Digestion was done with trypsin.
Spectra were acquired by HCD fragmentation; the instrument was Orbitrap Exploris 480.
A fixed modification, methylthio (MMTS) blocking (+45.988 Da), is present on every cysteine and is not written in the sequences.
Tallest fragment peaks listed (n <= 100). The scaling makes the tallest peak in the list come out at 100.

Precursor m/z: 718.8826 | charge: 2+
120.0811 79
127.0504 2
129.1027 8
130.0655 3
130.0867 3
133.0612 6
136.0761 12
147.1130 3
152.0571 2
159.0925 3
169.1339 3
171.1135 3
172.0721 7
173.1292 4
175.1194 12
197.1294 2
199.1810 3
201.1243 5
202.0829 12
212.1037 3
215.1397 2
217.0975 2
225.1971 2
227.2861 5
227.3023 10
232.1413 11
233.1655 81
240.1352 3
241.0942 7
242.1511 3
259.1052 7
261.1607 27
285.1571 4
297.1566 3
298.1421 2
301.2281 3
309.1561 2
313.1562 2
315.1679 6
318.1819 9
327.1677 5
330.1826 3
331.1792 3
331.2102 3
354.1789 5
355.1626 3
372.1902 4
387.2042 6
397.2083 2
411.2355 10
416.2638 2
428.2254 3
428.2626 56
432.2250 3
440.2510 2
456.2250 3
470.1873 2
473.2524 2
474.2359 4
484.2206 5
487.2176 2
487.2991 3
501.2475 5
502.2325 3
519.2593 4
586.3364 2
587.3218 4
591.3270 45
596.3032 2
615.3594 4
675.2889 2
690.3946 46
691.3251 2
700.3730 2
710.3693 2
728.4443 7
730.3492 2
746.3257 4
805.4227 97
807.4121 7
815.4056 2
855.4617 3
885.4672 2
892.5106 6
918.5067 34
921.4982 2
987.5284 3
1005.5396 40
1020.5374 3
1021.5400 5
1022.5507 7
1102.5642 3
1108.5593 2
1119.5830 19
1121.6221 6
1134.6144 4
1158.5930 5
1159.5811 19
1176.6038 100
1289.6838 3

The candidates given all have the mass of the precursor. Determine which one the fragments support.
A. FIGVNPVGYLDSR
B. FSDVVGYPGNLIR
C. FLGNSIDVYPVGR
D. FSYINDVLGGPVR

C - FLGNSIDVYPVGR.

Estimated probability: 99%
Fragment annotation: y11 (1176.6038), y7 (805.4227), a2 (233.1655), imm F (120.0811), y4 (428.2626), y6 (690.3946), y5 (591.3270), y9 (1005.5396), y8 (918.5067), b2 (261.1607), y10 (1119.5830), y11-NH3 (1159.5811), y1 (175.1194), imm Y (136.0761), int. NS (202.0829), y2 (232.1413), y4-NH3 (411.2355), b3 (318.1819), int. GNS (259.1052), int. GN (172.0721), int. GNS-H2O (241.0942), int. NSI (315.1679), int. SI (201.1243), y11-H2O (1158.5930), b5-H2O (501.2475), int. LGNS (372.1902), int. SI-CO (173.1292), b5 (519.2593), int. LGN (285.1571), b5-NH3 (502.2325), b4 (432.2250), y12 (1289.6838), y3 (331.2102), y10-NH3 (1102.5642), int. LG (171.1135), int. NSI-H2O (297.1566), int. PV-CO (169.1339), y9-H2O (987.5284), int. PV (197.1294), precursor-NH3^2 (710.3693), b7-NH3 (730.3492)